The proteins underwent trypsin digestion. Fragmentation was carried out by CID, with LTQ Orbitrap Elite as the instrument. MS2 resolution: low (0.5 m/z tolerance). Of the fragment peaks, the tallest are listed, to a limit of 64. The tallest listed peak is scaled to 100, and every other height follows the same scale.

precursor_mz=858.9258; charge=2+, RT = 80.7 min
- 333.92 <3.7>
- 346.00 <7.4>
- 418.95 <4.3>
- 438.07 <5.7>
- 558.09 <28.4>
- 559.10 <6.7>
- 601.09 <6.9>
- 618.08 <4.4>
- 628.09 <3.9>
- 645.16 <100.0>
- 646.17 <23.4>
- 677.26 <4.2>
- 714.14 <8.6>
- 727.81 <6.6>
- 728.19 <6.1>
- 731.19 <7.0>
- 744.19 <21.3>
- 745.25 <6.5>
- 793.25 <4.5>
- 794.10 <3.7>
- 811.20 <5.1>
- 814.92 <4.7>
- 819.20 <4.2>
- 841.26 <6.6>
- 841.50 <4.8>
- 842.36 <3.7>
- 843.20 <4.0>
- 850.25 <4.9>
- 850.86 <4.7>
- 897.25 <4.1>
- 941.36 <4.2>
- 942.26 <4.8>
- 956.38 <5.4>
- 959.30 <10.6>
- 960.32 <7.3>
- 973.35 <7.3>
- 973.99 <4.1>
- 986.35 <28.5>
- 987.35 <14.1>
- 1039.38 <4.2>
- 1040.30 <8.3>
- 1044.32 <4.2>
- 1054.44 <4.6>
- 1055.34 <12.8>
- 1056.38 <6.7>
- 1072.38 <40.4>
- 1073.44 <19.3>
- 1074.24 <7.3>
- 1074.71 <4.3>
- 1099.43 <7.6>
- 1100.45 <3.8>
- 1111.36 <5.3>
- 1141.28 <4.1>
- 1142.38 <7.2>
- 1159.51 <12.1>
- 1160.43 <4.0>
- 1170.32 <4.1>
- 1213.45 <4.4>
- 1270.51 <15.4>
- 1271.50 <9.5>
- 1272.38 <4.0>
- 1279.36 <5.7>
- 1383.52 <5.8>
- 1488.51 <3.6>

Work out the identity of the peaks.
346.00 -> y3+ | 558.09 -> y5+ | 645.16 -> y6+ | 744.19 -> y7+ | 986.35 -> y9+ | 1099.43 -> y10+ | 1213.45 -> y11+ | 1270.51 -> y12+ | 1383.52 -> y13+ | 727.81 -> y14++ | 793.25 -> y15++ | 333.92 -> b3+ | 618.08 -> b6+ | 731.19 -> b7+ | 973.35 -> b9+ | 1072.38 -> b10+ | 1159.51 -> b11+ | 628.09 -> y6-NH3+ | 601.09 -> b6-NH3+ | 714.14 -> b7-NH3+ | 843.20 -> b8-NH3+ | 956.38 -> b9-NH3+ | 1054.44 -> b10-H2O+ | 1055.34 -> b10-NH3+ | 1142.38 -> b11-NH3+ | 559.10 -> y5+ M+1 | 646.17 -> y6+ M+1 | 745.25 -> y7+ M+1 | 987.35 -> y9+ M+1 | 1056.38 -> b10-NH3+ M+1 | 1073.44 -> b10+ M+1 | 1100.45 -> y10+ M+1 | 1160.43 -> b11+ M+1 | 1271.50 -> y12+ M+1

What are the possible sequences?
1) MMAIGNIELVSPDGNR 99%

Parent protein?
LPS-assembly protein LptD (lptD, A0A444HT58, Rhizobium leguminosarum), residues 98 to 113; number of other genes with the same peptide: 1.